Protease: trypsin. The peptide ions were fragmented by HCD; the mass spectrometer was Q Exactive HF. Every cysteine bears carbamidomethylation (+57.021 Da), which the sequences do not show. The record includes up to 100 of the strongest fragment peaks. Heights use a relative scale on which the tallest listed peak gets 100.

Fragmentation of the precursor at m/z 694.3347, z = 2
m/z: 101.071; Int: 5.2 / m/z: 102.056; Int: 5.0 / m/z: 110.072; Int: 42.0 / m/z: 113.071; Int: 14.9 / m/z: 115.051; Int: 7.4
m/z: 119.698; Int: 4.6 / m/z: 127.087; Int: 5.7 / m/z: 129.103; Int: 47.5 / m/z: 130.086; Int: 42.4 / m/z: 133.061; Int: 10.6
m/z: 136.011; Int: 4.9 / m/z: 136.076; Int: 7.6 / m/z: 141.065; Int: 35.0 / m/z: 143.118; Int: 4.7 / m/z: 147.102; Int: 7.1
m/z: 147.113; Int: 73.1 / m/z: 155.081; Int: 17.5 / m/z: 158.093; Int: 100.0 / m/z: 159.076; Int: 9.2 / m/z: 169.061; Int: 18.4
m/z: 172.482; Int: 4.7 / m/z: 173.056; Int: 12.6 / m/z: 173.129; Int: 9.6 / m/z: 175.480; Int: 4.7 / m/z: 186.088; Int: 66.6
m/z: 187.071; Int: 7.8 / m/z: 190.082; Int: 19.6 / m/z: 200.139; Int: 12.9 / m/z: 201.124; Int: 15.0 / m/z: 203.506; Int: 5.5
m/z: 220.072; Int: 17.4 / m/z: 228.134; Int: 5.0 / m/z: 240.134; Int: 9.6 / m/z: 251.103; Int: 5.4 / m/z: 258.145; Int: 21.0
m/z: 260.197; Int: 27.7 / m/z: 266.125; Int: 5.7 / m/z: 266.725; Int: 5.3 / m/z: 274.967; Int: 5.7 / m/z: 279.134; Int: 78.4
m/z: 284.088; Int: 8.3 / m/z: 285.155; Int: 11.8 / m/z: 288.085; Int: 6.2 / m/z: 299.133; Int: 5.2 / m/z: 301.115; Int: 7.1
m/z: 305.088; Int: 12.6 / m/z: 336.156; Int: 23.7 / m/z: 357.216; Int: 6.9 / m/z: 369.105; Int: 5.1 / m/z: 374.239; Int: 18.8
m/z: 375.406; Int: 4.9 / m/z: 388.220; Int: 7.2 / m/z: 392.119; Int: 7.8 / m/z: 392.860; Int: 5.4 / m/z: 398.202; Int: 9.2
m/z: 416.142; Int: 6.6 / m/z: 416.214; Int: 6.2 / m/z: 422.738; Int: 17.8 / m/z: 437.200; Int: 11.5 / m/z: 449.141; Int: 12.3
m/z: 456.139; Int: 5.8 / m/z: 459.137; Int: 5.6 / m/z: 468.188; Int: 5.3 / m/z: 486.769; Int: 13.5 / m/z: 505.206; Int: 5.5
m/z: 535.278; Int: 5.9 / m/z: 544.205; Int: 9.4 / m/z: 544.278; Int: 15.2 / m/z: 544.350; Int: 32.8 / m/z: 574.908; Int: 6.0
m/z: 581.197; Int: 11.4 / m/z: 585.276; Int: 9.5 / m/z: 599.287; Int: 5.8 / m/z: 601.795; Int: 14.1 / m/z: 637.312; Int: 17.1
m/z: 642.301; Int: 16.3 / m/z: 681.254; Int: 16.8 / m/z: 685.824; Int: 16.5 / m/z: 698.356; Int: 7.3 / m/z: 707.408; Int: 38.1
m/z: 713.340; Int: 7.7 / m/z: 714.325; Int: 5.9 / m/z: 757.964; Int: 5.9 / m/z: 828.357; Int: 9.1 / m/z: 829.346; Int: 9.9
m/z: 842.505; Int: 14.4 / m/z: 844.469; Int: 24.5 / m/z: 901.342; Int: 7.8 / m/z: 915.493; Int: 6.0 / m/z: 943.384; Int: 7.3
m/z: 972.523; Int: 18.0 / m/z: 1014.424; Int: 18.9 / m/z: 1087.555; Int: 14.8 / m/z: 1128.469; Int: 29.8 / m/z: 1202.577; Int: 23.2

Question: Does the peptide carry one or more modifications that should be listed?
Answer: No modifications to list.

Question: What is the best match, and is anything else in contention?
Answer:
- NADDGAHYGINIK | very strong

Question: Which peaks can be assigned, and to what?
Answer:
110.072  imm(H)
129.103  y1-18
130.086  y1-17
136.076  imm(Y)
147.113  y1
158.093  a2
159.076  AD-28 internal
169.061  b2-17
173.056  DG internal
186.088  b2
187.071  AD internal
200.139  IN-28 internal
228.134  IN internal
260.197  y2
266.125  GAH internal
284.088  b3-17
285.155  GIN internal
288.085  DDG internal
301.115  b3
357.216  y3-17
374.239  y3
416.142  b4
422.738  y7^2
456.139  b5-17
486.769  y9^2
535.278  y10-18^2
544.205  b6
544.278  y10^2
544.350  y5
601.795  y11^2
637.312  y12^2
681.254  b7
685.824  precursor-17^2
707.408  y6
844.469  y7
901.342  b9
915.493  y8
972.523  y9
1014.424  b10
1087.555  y10
1128.469  b11
1202.577  y11

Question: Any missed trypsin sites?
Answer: No site was missed.

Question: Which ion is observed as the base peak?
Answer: Peak at m/z 158.093, assigned a2: the first 2 residues (NA), charge 1+, minus CO.

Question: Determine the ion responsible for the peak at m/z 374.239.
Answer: The annotation at m/z 374.239 is y3, which stands for the last 3 residues (NIK), charge 1+.

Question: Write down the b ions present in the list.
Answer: b2, b3, b4, b6, b7, b9, b10 and b11.